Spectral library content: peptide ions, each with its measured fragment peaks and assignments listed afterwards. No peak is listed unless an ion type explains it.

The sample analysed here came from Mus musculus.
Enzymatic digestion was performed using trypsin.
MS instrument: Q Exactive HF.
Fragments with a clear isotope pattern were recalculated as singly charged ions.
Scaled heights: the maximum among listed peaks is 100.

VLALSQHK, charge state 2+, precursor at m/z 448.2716
147.1127[21] (y1)
185.1649[60] (a2)
213.1598[22] (b2)
266.1612[4] (y2-H2O)
284.1715[16] (y2)
284.1966[6] (b3)
342.1956[6] (y6²⁺)
400.2190[4] (internal ALSQ)
499.2612[21] (y4)
612.3469[24] (y5)
665.3696[6] (y6-H2O)
683.3842[100] (y6)
796.4659[10] (y7)
Match probability: 0.99